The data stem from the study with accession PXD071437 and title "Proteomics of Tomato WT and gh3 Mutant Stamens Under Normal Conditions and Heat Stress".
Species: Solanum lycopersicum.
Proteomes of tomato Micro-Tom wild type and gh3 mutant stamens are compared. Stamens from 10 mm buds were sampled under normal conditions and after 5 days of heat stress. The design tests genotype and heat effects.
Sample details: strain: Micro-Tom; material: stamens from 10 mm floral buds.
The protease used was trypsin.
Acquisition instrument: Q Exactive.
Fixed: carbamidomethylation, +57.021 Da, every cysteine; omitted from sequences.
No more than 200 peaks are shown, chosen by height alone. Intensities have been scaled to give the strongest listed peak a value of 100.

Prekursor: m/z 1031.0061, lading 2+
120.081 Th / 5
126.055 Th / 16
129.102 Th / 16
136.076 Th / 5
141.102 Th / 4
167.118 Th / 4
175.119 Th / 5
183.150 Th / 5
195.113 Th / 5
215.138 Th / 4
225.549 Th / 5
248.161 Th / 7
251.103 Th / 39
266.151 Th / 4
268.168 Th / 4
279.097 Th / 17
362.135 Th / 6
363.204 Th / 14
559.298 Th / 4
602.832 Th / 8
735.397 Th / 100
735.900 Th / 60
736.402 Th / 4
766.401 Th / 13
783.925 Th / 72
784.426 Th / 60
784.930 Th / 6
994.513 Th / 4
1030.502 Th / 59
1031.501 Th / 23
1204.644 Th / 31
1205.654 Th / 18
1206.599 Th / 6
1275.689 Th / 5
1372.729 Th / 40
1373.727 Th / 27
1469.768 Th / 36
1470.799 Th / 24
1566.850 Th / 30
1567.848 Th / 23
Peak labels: y2 at 248.161 | y6 at 766.401 | y8 at 994.513 | y10 at 1204.644 | y10++ at 602.832 | y11 at 1275.689 | y12 at 1372.729 | y13 at 1469.768 | y13++ at 735.397 | y14 at 1566.850 | y14++ at 783.925 | b2 at 279.097 | y1-H2O at 129.102 | b3-H2O at 362.135 | a2 at 251.103 | PP-CO internal at 167.118 | PP internal at 195.113 | LT internal at 215.138 | PPA internal at 266.151 | PPPA internal at 363.204 | imm. F at 120.081 | imm. Y at 136.076 | y13++ iso1 at 735.900 | y13++ iso2 at 736.402 | y14++ iso1 at 784.426 | y14++ iso2 at 784.930 | y10 iso1 at 1205.654 | y12 iso1 at 1373.727 | y14 iso1 at 1567.848
Call: DYTDPPPAPLIDFEELTK (prob. 99%)
Theoretical neutral mass: 2059.9990 Da; Matched intensity: 81%; Bonds covered: 9 of 17; Precursor neutral mass: 2059.998 Da; Order not fixed by the main ion series: D1-Y2, T3-D4, P9-L10, I11-D12, F13-L16, T17-K18